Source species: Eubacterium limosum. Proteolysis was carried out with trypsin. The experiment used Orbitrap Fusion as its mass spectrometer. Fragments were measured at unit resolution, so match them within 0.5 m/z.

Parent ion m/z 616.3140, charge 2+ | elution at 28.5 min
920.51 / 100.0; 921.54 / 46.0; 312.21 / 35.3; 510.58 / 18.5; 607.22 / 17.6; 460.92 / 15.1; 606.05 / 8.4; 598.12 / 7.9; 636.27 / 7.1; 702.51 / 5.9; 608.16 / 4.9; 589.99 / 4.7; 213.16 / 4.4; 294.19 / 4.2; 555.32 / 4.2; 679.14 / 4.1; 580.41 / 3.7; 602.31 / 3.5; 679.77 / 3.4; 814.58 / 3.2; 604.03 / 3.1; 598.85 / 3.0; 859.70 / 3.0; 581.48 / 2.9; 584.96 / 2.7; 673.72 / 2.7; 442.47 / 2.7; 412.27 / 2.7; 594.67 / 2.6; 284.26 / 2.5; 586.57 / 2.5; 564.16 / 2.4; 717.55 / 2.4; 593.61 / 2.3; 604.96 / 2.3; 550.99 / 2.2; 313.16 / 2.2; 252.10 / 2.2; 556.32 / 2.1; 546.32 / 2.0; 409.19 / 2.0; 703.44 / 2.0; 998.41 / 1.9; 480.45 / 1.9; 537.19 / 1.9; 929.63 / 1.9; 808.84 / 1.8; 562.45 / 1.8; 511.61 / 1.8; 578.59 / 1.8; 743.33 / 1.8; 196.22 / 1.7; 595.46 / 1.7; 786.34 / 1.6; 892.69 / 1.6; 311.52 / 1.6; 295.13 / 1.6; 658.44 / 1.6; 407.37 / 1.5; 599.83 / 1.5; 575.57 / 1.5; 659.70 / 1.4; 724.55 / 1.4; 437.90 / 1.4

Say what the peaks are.
b2 = 213.16; a3 = 284.26; b3-H2O = 294.19; b3 = 312.21; b4 = 409.19; y7^2 = 412.27; y8^2 = 460.92; y9^2 = 510.58; precursor-H2O^2 = 607.22; y8 = 920.51; y8+i = 921.54

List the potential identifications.
DPVPVDEFVSK (0.99)

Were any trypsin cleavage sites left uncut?
None were missed.

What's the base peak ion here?
That's y8 at m/z 920.51, in other words the last 8 residues (PVDEFVSK), charge 1+.

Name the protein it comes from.
Amidohydrolase 3 domain-containing protein (B2M23_10895, A0AAC9W3F4), residues 292 to 302 (not unique: other genes encoding it, 2).